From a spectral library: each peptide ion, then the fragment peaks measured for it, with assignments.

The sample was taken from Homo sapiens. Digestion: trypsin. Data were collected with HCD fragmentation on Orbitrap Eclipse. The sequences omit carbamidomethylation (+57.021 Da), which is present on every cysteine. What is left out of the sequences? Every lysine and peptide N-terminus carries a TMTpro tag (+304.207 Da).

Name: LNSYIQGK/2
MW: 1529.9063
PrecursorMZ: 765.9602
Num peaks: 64
110.071 7
136.075 14 imm Y
173.149 7
175.119 8
175.156 6
179.169 7
181.610 56
202.082 7 internal-NS
230.170 72
232.177 12
233.180 28
248.193 8
304.230 7
305.214 90 cleaved tag
315.166 8
323.225 6
347.134 6 internal-NSY-H2O
365.145 11 internal-NSY
388.288 14
390.210 8
390.303 46 a1
392.246 12
418.298 95 b1
451.320 61 y1
478.230 6 internal-NSYI
504.347 8 a2
508.341 90 y2
532.341 55 b2
591.379 18 a3
601.363 15 b3-H2O
618.390 13 y3-H2O
619.373 91 b3
634.373 7
636.400 63 y3
651.438 7
736.431 7
737.416 6
749.400 23
749.484 50 y4
754.442 57 a4
757.442 10 precursor-NH3²⁺
782.436 100 b4
867.526 17 a5
878.494 8 b5-NH3
880.439 7
881.379 6
895.520 71 b5
912.548 25 y5
981.488 10
995.584 6 a6
999.578 20 y6
1023.579 35 b6
1080.604 7 b7
1113.622 24 y7
1226.704 14
1301.746 10
1353.749 6
1356.765 10
1358.765 12
1369.772 30
1370.771 43
1373.785 31
1374.787 37
1375.790 44
Probability: 0.99